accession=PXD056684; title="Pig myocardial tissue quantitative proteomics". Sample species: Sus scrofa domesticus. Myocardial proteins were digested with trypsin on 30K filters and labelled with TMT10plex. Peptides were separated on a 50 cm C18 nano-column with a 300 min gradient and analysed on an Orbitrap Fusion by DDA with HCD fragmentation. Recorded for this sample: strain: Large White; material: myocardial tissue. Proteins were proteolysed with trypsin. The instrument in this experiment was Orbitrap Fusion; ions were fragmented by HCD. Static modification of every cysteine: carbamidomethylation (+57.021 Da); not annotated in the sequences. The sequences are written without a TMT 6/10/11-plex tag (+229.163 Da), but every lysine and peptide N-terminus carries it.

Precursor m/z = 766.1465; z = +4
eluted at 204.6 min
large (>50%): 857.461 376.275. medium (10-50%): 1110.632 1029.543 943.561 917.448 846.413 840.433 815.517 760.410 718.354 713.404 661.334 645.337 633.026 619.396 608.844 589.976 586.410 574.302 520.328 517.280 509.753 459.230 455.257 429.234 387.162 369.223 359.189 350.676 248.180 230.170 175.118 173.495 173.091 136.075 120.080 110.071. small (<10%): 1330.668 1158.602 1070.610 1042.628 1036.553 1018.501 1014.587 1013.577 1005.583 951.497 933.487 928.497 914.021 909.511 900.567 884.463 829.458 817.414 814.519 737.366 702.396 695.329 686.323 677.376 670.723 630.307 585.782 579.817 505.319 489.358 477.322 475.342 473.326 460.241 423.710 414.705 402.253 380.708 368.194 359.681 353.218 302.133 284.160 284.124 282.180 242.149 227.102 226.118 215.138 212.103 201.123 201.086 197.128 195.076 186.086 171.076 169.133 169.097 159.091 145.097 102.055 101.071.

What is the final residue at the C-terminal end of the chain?
Arginine, R.

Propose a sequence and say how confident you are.
#1 ATN[+0.9840]GSGQATSTAELLVTAETAPPNFVQR: 95%

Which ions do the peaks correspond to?
- y1, 175.12
- y6, 760.41
- y6^2, 380.71
- y7, 857.46
- y7^2, 429.23
- y8, 928.50
- y9, 1029.54
- y12, 1330.67
- b2, 402.25
- b3, 517.28
- b4, 574.30
- b5, 661.33
- b6, 718.35
- b7, 846.41
- b8, 917.45
- b9, 1018.50
- y7-17, 840.43
- y16-17^2, 884.46
- internal TAE-18, 284.12
- internal TAE, 302.13
- Imm-Q, 101.07
- Imm-E, 102.06
- Imm-F, 120.08
- cleaved tag, 230.17

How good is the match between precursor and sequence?
The expected m/z is 766.1464, making the error +0.1 ppm.

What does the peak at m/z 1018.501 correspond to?
Peak at m/z 1018.501, assigned b9: the first 9 residues (ATNGSGQAT), charge 1+.